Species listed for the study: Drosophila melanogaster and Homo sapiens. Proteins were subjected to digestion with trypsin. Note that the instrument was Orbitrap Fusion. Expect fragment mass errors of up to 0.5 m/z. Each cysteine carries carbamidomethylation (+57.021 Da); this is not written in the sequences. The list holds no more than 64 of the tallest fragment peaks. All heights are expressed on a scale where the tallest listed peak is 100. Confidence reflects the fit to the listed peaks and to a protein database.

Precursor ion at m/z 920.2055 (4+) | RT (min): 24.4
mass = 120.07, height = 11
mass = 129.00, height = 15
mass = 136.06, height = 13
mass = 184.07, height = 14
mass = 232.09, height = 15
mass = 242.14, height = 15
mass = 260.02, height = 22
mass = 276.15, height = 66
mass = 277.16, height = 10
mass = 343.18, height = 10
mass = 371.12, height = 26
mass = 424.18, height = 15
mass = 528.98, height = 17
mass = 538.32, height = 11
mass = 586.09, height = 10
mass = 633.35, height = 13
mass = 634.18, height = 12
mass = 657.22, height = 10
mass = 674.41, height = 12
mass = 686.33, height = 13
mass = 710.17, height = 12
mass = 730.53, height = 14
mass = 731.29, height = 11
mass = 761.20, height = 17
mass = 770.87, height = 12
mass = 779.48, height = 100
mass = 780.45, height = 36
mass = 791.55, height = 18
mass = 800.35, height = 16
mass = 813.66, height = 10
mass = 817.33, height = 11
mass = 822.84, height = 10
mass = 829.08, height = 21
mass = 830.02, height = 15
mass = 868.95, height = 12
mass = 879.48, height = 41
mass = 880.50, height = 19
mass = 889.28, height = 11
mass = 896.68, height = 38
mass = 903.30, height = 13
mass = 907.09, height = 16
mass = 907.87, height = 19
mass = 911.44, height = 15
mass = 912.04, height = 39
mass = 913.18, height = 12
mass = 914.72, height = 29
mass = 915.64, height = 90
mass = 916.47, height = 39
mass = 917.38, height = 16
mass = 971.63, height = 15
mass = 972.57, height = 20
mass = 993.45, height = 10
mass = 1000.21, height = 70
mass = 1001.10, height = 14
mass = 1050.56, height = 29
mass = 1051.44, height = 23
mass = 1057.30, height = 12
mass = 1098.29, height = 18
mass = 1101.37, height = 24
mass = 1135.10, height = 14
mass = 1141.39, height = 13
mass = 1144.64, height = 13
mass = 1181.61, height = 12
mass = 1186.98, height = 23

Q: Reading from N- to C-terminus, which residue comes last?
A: Arginine, written R.

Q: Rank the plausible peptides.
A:
  QMQSEVDKQMAGGSTTGLATVPLSLEEKQEIDTR	99%

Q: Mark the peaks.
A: 276.15 is y2; 633.35 is y5; 761.20 is y6; 889.28 is y7; 674.41 is y11++; 779.48 is y13++; 829.08 is y14++; 879.48 is y15++; 971.63 is y17++; 1000.21 is y18++; 1050.56 is y19++; 1101.37 is y20++; 1144.64 is y21++; 260.02 is b2; 371.12 is b3-NH3; 586.09 is b5-H2O; 800.35 is b7-H2O; 1057.30 is b9-NH3; 232.09 is a2; 868.95 is b17++ or y25+++; 915.64 is parent-H2O++++

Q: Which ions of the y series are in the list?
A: y2, y5, y6, y7, y11, y13, y14, y15, y17, y18, y19, y20 and y21.

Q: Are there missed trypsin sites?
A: The chain stayed uncut after K8 and K28, which makes 2.

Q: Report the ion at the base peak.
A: m/z 779.48, ion y13++, the last 13 residues (PLSLEEKQEIDTR), charge 2+.

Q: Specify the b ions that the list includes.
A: b2.